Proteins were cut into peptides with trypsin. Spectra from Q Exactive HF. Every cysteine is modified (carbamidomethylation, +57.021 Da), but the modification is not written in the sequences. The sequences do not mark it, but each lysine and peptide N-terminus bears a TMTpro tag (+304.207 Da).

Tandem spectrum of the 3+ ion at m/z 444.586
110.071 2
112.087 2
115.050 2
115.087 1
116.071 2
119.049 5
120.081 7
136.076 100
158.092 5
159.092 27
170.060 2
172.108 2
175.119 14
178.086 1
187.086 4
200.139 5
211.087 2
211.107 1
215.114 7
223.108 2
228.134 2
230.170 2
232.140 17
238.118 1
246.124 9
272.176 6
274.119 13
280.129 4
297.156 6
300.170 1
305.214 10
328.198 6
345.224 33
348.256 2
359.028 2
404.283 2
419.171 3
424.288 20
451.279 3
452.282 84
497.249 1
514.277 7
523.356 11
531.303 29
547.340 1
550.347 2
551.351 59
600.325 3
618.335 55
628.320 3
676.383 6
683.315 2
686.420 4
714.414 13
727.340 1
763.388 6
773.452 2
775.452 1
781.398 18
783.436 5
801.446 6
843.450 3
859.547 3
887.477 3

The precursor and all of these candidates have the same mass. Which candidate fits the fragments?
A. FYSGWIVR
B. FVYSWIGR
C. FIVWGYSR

FVYSWIGR, listed as B. Matched fragment ions of the b and y series: 2 for A, 10 for B and 2 for C.

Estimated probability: 99%
Identified fragments: immonium R-NH3 (112.087), immonium F (120.081), immonium Y (136.076), y1-NH3 (158.092), immonium W (159.092), y1 (175.119), y2-NH3 (215.114), y2 (232.140), int. SW-CO (246.124), int. WI-CO (272.176), int. SW (274.119), int. WI (300.170), cleaved tag (305.214), y3-NH3 (328.198), y3 (345.224), a1 (424.288), b1 (452.282), y4-NH3 (514.277), a2 (523.356), y4 (531.303), b2 (551.351), y5-H2O (600.325), y5 (618.335), a3 (686.420), b3 (714.414), y6-H2O (763.388), a4 (773.452), y6 (781.398), b4-H2O (783.436), b4 (801.446)